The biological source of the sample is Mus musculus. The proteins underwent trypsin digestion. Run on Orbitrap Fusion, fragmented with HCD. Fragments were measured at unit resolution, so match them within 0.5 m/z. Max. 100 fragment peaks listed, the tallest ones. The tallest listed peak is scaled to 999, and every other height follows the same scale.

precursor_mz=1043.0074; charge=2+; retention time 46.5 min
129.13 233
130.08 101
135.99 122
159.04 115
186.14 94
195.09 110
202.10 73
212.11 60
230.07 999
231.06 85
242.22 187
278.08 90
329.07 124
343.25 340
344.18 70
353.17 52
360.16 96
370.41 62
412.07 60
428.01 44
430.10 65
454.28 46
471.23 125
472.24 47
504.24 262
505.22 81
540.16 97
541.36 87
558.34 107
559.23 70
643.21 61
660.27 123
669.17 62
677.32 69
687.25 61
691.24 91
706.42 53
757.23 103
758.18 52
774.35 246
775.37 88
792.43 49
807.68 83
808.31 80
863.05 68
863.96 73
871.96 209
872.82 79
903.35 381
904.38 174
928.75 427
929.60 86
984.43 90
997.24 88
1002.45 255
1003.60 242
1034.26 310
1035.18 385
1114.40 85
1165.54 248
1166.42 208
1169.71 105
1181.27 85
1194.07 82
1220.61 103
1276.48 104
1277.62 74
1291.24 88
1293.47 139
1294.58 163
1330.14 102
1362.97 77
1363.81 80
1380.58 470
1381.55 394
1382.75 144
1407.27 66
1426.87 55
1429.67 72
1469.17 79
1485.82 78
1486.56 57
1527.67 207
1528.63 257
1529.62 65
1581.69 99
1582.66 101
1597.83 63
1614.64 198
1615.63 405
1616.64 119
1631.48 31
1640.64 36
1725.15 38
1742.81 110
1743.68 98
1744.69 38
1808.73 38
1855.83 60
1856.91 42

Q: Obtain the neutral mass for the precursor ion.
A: By the relation M = (m/z − 1.00728) × 2, M is 2084.000 Da.

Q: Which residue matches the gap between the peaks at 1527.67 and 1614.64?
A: The difference is 86.97, which corresponds to serine (S), residue mass 87.03.

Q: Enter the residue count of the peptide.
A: Length: 17 residues.

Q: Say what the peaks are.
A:
  278.08 y2
  504.24 y4
  660.27 y5
  903.35 y7
  1002.45 y8
  1165.54 y9
  1380.58 y11
  691.24 y11++
  1527.67 y12
  1614.64 y13
  808.31 y13++
  1742.81 y14
  871.96 y14++
  1855.83 y15
  928.75 y15++
  230.07 b2
  343.25 b3
  471.23 b4
  558.34 b5
  792.43 b7
  1581.69 b13
  129.13 y1-H2O
  643.21 y5-NH3
  757.23 y6-NH3
  984.43 y8-H2O
  1276.48 y10-NH3
  1597.83 y13-NH3
  863.05 y14-H2O++
  212.11 b2-H2O
  454.28 b4-NH3
  540.16 b5-H2O
  687.25 b6-H2O
  1294.58 b11-NH3
  202.10 a2
  677.32 a6
  774.35 y6 or b7-H2O
  1293.47 y10 or b11-H2O
  1034.26 precursor-H2O++
  135.99 immonium Y
  472.24 b4 isotope
  505.22 y4 isotope
  758.18 y6-NH3 isotope
  904.38 y7 isotope
  1166.42 y9 isotope
  1277.62 y10-NH3 isotope
  1381.55 y11 isotope
  1582.66 b13 isotope
  1743.68 y14 isotope
  1856.91 y15 isotope

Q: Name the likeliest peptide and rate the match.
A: TQLQSFSQYVENRPEMK, high

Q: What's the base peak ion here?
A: It is b2 at m/z 230.07: the first 2 residues (TQ), charge 1+.

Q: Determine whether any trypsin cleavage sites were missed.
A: No site was missed.

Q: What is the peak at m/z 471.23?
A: The signal at m/z 471.23 corresponds to b4, namely the first 4 residues (TQLQ), charge 1+.

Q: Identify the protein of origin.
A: EH domain-binding protein 1 (Ehbp1, Q69ZW3), residues 1018 to 1034.